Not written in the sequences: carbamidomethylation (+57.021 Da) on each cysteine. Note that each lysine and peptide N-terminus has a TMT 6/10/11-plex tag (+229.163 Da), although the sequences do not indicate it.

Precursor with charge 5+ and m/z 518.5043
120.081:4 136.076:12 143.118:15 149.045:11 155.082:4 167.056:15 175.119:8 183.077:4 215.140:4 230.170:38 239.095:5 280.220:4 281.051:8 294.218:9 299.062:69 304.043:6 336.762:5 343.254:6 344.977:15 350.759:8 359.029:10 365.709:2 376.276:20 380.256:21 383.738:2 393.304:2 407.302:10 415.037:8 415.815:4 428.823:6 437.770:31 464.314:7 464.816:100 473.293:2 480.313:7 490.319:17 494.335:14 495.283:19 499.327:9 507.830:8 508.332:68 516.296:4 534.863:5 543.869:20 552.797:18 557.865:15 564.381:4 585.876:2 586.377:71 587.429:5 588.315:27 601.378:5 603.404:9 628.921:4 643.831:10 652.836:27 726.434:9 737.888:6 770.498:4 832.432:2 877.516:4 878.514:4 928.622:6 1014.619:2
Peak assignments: 376.276: y1 +K, 490.319: y2 +N, 603.404: y3 +L, 380.256: y4^2 +R, 437.770: y5^2 +D, 495.283: y6^2 +D, 552.797: y7^2 +D, 588.315: y8^2 +A, 652.836: y9^2 +E, 737.888: y11^2 +GI, 587.429: b1 +K, 294.218: b1^2, 350.759: b2^2 +I, 407.302: b3^2 +L, 928.622: b4 +D, 464.816: b4^2, 508.332: b5^2 +S, 557.865: b6^2 +V, 586.377: b7^2 +G, 473.293: y2-NH3, 643.831: y9-H2O^2, 499.327: b5-H2O^2, 230.170: cleaved tag
Possible identities: {"KILDSVGIEADDDRLNK": "almost certain"}
PTMs: only the fixed ones; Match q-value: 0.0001; Protein match: Large ribosomal subunit protein P2 (Rplp2, P99027); Location: 25-41; Precursor neutral mass: 2587.485 Da

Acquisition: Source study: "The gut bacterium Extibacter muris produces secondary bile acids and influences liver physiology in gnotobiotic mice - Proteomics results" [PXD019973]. Species sampled: Mus musculus. Protease: trypsin. Instrument used: Q Exactive HF.